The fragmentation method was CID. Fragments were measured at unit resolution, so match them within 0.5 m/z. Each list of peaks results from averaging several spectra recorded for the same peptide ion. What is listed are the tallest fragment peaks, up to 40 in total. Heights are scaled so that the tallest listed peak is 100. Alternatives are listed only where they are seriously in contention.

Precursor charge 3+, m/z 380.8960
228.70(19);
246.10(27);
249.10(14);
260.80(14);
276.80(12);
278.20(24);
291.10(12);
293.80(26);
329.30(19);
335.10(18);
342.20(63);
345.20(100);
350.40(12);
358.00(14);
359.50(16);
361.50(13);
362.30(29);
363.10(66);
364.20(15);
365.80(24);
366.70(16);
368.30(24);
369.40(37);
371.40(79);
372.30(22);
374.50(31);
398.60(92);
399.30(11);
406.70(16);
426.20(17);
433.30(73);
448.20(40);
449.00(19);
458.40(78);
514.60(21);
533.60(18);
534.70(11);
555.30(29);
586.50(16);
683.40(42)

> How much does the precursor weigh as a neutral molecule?
Applying (m/z − 1.00728) × 3 yields 1139.666 Da.

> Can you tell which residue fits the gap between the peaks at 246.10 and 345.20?
The spacing of 99.10 matches valine (V), whose residue mass is 99.07.

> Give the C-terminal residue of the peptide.
Arginine, R.

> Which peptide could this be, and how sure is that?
{"KLSPEQLVAR": 0.99}

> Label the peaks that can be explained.
246.10	y2
345.20	y3
458.40	y4
586.50	y5
293.80	y5++
406.70	y7++
329.30	b3
426.20	b4
555.30	b5
278.20	b5++
683.40	b6
342.20	b6++
398.60	b7++
448.20	b8++

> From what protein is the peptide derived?
Small ribosomal subunit protein uS2m (mrp4, O13970), residues 5 to 14.

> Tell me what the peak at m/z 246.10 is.
The peak at m/z 246.10 is y2: the last 2 residues (AR), charge 1+.